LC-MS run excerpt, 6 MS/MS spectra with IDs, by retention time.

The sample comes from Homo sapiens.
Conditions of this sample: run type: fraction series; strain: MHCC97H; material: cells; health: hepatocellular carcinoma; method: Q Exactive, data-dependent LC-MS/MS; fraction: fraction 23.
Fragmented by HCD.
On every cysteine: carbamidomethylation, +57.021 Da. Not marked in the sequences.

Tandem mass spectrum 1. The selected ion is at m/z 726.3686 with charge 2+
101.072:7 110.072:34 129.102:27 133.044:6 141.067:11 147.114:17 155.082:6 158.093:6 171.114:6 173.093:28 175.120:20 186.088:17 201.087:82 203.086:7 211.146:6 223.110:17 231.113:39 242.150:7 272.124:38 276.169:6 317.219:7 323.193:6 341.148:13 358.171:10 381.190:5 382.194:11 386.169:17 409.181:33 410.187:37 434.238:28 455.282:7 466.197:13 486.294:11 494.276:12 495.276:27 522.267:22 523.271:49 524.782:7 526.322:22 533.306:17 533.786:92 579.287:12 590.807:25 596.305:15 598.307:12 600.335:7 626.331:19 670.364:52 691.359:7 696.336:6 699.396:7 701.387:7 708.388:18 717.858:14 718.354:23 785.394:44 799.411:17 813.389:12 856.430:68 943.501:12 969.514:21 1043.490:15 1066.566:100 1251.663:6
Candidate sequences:
  AEANPLADHVSATR, secure
Theoretical neutral mass: 1450.7165 Da
Error: +4.3 ppm
Bond coverage: 11 of 13
Protein: E3 ubiquitin-protein ligase MARCHF5 (MARCHF5, Q9NX47)
Position in protein: 195-208
Stretches of unproven order: A1-E2, S11-A12
Labelled peaks: {"110.072": "Imm-H", "158.093": "y1-NH3", "173.093": "a2", "175.120": "y1", "186.088": "internal AN", "201.087": "b2", "211.146": "internal PL", "272.124": "b3", "276.169": "y2", "358.171": "a4", "386.169": "b4", "434.238": "y4", "466.197": "b5-NH3", "524.782": "y10-H2O 2+", "533.306": "y5", "533.786": "y10 2+", "579.287": "b6-NH3", "590.807": "y11 2+", "596.305": "b6", "626.331": "y12 2+", "670.364": "y6", "717.858": "precursor-NH3 2+", "718.354": "precursor-NH3 2+ isotope", "785.394": "y7", "856.430": "y8", "969.514": "y9", "1066.566": "y10", "1251.663": "y12"}

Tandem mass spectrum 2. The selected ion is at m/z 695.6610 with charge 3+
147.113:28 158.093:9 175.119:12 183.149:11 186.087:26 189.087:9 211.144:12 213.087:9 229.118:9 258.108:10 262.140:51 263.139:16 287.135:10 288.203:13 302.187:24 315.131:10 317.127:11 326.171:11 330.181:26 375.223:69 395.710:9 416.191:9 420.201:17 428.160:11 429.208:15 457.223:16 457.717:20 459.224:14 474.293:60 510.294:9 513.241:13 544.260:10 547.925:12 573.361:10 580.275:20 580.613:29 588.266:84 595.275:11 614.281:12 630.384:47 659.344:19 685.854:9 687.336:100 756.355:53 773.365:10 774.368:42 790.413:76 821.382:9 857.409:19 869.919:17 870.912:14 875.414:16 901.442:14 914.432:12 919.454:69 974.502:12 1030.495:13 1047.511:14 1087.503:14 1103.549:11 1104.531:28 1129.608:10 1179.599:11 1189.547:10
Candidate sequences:
  (ac)-M(ox)FVEEVSTGQECGVVLDK, probable
Theoretical neutral mass: 2083.9442 Da
Error: +8.1 ppm
Bond coverage: 10 of 17
Protein: Alanine--tRNA ligase, cytoplasmic (AARS1, P49588)
Position in protein: 514-531
Stretches of unproven order: M1-T8
Labelled peaks: {"147.113": "y1", "158.093": "internal GQ-CO", "186.087": "internal GQ", "189.087": "internal ST", "229.118": "internal VE", "258.108": "internal QE", "262.140": "y2", "287.135": "internal TGQ", "315.131": "internal GQE", "317.127": "internal CGV", "375.223": "y3", "395.710": "y7 2+", "474.293": "y4", "544.260": "y10-NH3 2+", "573.361": "y5", "630.384": "y6", "687.336": "y13-H2O 2+", "790.413": "y7", "901.442": "y8-H2O", "919.454": "y8", "1030.495": "y9-NH3", "1047.511": "y9", "1087.503": "y10-NH3", "1104.531": "y10"}

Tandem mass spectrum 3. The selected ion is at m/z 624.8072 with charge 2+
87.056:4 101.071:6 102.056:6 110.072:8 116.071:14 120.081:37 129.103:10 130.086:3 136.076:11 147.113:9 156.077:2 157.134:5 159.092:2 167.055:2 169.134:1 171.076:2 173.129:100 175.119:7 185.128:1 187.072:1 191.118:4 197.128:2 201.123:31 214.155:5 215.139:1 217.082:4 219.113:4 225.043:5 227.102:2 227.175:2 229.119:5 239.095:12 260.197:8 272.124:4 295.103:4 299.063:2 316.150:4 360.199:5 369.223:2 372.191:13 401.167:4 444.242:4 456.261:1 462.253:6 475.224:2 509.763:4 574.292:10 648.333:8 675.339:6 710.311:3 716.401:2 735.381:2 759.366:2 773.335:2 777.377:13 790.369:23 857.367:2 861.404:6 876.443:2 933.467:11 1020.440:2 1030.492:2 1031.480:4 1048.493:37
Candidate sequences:
  SIDGVEWSDIK, secure
Theoretical neutral mass: 1247.6034 Da
Error: -2.8 ppm
Bond coverage: 8 of 10
Protein: Phosphofurin acidic cluster sorting protein 1 (PACS1, Q6VY07)
Position in protein: 927-937
Stretches of unproven order: S1-I2, S8-D9
Labelled peaks: {"102.056": "Imm-E", "129.103": "y1-H2O", "130.086": "y1-NH3", "147.113": "y1", "159.092": "Imm-W", "173.129": "a2", "201.123": "b2", "229.119": "internal ID", "260.197": "y2", "272.124": "internal DGV", "316.150": "b3", "401.167": "internal DGVE", "444.242": "y4-H2O", "462.253": "y4", "648.333": "y5", "759.366": "y6-H2O", "777.377": "y6", "876.443": "y7", "933.467": "y8", "1030.492": "y9-H2O", "1048.493": "y9"}

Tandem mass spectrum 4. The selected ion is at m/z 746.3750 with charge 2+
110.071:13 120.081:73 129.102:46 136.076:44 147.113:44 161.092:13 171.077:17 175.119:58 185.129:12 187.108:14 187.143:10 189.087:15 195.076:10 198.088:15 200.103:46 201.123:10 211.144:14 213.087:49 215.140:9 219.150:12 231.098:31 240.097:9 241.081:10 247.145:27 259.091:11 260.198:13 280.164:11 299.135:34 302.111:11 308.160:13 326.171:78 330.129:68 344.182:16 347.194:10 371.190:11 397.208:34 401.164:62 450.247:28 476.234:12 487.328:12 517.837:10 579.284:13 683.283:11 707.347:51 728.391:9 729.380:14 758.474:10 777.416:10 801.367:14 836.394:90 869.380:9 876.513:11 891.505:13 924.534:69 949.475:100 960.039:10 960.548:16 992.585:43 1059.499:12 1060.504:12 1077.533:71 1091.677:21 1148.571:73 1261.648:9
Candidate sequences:
  ETLAQLQ(deam)QEFQR, secure
Theoretical neutral mass: 1490.7365 Da
Error: -0.7 ppm
Bond coverage: 9 of 11
Protein: Prefoldin subunit 6 (PFDN6, O15212)
Position in protein: 106-117
Stretches of unproven order: E1-T2, F10-Q11
Labelled peaks: {"120.081": "Imm-F", "175.119": "y1", "185.129": "internal LA", "187.143": "internal TL-CO", "200.103": "internal AQ", "213.087": "b2-H2O", "215.140": "internal TL", "231.098": "b2", "326.171": "b3-H2O", "344.182": "b3", "371.190": "internal QLQ(deam)", "397.208": "b4-H2O", "450.247": "y3", "579.284": "y4", "707.347": "y5", "836.394": "y6", "949.475": "y7", "1060.504": "y8-NH3", "1077.533": "y8", "1148.571": "y9", "1261.648": "y10"}

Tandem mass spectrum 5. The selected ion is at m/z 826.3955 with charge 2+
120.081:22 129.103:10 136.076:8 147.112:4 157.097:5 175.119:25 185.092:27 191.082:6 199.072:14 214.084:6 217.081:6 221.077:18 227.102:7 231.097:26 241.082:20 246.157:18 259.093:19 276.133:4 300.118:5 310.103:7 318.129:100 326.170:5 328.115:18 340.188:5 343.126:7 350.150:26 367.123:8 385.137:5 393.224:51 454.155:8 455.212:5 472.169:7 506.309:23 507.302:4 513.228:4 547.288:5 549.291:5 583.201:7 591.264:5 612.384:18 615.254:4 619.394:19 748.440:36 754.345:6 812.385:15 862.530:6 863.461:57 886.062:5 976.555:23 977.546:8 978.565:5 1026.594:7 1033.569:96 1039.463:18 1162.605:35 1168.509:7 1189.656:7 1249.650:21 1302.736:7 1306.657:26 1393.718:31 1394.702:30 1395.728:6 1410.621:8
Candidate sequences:
  EESGSEGLDELIFAR, secure
Theoretical neutral mass: 1650.7737 Da
Error: +1.7 ppm
Bond coverage: 13 of 14
Protein: Cytosolic non-specific dipeptidase (CNDP2, Q96KP4)
Position in protein: 166-180
Stretches of unproven order: none
Labelled peaks: {"120.081": "Imm-F", "175.119": "y1", "199.072": "internal ES-H2O", "217.081": "internal ES", "231.097": "a2", "241.082": "b2-H2O", "246.157": "y2", "259.093": "b2", "318.129": "a3", "328.115": "b3-H2O", "385.137": "b4-H2O", "393.224": "y3", "472.169": "b5-H2O", "506.309": "y4", "619.394": "y5", "748.440": "y6", "863.461": "y7", "976.555": "y8", "1033.569": "y9", "1162.605": "y10", "1249.650": "y11", "1306.657": "y12"}

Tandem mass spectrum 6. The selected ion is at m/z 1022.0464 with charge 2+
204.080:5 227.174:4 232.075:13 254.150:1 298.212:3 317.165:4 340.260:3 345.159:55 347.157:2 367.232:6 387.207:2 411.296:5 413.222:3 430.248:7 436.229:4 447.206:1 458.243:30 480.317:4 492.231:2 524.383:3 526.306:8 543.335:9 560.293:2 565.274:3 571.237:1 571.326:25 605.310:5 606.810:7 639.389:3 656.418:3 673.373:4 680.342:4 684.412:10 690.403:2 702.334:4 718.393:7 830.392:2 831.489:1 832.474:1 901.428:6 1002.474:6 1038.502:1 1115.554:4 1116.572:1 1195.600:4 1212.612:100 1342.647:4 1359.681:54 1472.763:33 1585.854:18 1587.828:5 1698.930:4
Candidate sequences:
  CALLLLFPLTAQHENFR, secure
Theoretical neutral mass: 2042.0772 Da
Error: +0.5 ppm
Bond coverage: 13 of 16
Protein: Ubiquitin carboxyl-terminal hydrolase isozyme L1 (UCHL1, P09936)
Position in protein: 47-63
Stretches of unproven order: C1-A2, N15-R17
Labelled peaks: {"204.080": "a2", "227.174": "internal LL", "232.075": "b2", "298.212": "internal ALL", "317.165": "a3", "340.260": "internal LLL", "345.159": "b3", "411.296": "internal ALLL", "430.248": "a4", "436.229": "y3", "458.243": "b4", "543.335": "a5", "565.274": "y4", "571.326": "b5", "606.810": "y10 2+", "656.418": "a6", "680.342": "y11 2+", "684.412": "b6", "702.334": "y5", "830.392": "y6", "831.489": "b7", "901.428": "y7", "1002.474": "y8", "1115.554": "y9", "1212.612": "y10", "1342.647": "y11-NH3", "1359.681": "y11", "1472.763": "y12", "1585.854": "y13", "1698.930": "y14"}